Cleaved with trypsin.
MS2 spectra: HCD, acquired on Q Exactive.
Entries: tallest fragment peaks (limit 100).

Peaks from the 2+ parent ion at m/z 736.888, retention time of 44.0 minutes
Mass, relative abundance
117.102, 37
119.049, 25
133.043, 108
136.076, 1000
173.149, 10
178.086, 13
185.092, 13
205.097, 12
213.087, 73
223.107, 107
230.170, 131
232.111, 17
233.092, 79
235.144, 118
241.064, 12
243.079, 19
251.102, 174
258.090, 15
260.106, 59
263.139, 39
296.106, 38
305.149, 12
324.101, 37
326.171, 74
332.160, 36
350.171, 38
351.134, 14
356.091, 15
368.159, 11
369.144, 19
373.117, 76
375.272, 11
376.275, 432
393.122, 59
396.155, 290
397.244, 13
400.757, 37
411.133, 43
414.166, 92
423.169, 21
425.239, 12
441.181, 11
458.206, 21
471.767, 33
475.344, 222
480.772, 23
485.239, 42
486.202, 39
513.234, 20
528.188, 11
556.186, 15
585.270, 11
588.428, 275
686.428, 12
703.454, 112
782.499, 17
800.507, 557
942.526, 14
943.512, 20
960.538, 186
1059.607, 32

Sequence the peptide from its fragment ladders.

Neutral mass 1471.761 Da (precursor m/z 736.888, 2+).

Reading the y ions from the C-terminus, with water plus a proton (19.018) as the start:
y1 376.275: +357.257 = K(+229.16)
y2 475.344: +99.069 = V
y3 588.428: +113.084 = L/I
y4 703.454: +115.026 = D
y5 800.507: +97.053 = P
y6 960.538: +160.031 = C(+57.02)
y7 1059.607: +99.069 = V
Beyond the last y ion, up to the whole peptide (MH+): 413.16 = residues left unassigned

b ladder (N-terminus first), start = proton (1.007):
b2 251.102: +250.095 = a gap, perhaps S + Y
b3 414.166: +163.064 = Y
b4 513.234: +99.068 = V

What the steps support is <250.095>YVC[Carbamidomethyl]PDLVK[TMT6plex]; they leave the rest open. Mass does not tell L from I, so L stands for either.

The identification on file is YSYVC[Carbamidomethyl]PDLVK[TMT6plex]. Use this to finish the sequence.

YS weighs 250.095, for the gap of 250.095.
Total: 1471.758 Da calculated, 1471.761 Da from the precursor.

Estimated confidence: 99%
What each peak is: {"immonium C(cam)": 133.043, "immonium Y": 136.076, "PD-CO internal": 185.092, "PD internal": 213.087, "a2": 223.107, "cleaved tag": 230.170, "VC[Carbamidomethyl]-CO internal": 232.111, "b2-H2O": 233.092, "YV-CO internal": 235.144, "b2": 251.102, "C[Carbamidomethyl]P internal": 258.090, "VC[Carbamidomethyl] internal": 260.106, "YV internal": 263.139, "PDL internal": 326.171, "SYV-H2O internal": 332.160, "SYV internal": 350.171, "C[Carbamidomethyl]PD internal": 373.117, "y1": 376.275, "b3-H2O": 396.155, "y5 2+": 400.757, "b3": 414.166, "YVC[Carbamidomethyl] internal": 423.169, "PDLV internal": 425.239, "y6-H2O 2+": 471.767, "y2": 475.344, "y6 2+": 480.772, "a4": 485.239, "C[Carbamidomethyl]PDL internal": 486.202, "b4": 513.234, "y3": 588.428, "y4-NH3": 686.428, "y4": 703.454, "y5-H2O": 782.499, "y5": 800.507, "y6-H2O": 942.526, "y6-NH3": 943.512, "y6": 960.538, "y7": 1059.607}